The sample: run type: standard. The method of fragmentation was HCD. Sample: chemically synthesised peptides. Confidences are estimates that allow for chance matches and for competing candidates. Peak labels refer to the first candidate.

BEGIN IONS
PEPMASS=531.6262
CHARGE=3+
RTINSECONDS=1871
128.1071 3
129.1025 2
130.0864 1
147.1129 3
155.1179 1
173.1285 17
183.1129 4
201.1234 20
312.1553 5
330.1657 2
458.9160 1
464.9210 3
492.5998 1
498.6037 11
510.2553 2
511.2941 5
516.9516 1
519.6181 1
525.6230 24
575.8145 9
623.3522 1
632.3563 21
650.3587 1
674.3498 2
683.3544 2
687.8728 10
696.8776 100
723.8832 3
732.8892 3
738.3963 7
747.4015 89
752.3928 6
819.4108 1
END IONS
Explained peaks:
147.1129 y1
510.2553 y4
511.2941 y8²⁺
575.8145 y9²⁺
632.3563 y10²⁺
696.8776 y11²⁺
464.9210 y11³⁺
747.4015 y12²⁺
498.6037 y12³⁺
201.1234 b2
330.1657 b3
723.8832 b12²⁺
129.1025 y1-H2O
130.0864 y1-NH3
623.3522 y10-H2O²⁺
687.8728 y11-H2O²⁺
738.3963 y12-H2O²⁺
183.1129 b2-H2O
312.1553 b3-H2O
650.3587 b11-H2O²⁺
173.1285 a2
525.6230 precursor-H2O³⁺
Proposed peptide: VTELENRLKSFEK (very strong)
Elemental formula: C70H117N19O23; Measured neutral mass: 1591.857 Da; Order not fixed by the main ion series: N6-K9, S10-E12